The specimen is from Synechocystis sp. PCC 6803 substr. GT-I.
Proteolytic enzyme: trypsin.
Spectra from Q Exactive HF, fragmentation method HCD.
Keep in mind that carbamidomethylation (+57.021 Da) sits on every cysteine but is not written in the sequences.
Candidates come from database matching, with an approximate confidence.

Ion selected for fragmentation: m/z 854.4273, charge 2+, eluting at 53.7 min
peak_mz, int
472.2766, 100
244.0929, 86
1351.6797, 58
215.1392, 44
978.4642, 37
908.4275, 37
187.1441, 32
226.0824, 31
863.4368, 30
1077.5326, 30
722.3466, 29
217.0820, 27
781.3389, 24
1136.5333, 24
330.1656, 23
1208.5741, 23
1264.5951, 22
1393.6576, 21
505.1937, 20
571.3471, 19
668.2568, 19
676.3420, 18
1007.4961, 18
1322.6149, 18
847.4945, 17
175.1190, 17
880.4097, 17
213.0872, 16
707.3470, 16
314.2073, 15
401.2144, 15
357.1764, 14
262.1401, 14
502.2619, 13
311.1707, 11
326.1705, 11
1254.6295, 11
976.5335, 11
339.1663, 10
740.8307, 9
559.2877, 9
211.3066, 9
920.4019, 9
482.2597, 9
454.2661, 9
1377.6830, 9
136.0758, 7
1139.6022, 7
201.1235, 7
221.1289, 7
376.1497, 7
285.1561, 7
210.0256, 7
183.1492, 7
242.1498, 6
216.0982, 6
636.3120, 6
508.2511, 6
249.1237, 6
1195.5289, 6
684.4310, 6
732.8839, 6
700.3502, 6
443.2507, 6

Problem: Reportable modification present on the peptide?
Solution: No reportable modification.

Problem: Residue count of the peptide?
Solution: Its length is 14 residues.

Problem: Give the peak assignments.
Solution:
136.0758,imm. Y
216.0982,a2
226.0824,b2-H2O
244.0929,b2
262.1401,y2
326.1705,int LPD
339.1663,b3-H2O
357.1764,b3
376.1497,int PDY
454.2661,y4-H2O
472.2766,y4
505.1937,int PDYE
571.3471,y5
668.2568,int PDYEY
676.3420,y11++
684.4310,y6
732.8839,y12++
781.3389,int PDYEYI
847.4945,y7
976.5335,y8
1139.6022,y9
1254.6295,y10
1351.6797,y11

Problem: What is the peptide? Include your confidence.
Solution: ENLPDYEYIVPLDK
Reliability: almost certain
Runners-up: none
Probably co-isolated: SEILQEVWGYTPER (2+), giving y1 175.1190, b2 217.0820, b3 330.1656, y3 401.2144, b4 443.2507, y4 502.2619, b6 700.3502, y6 722.3466, y7 908.4275, y8 1007.4961, y9 1136.5333, y10 1264.5951, y11 1377.6830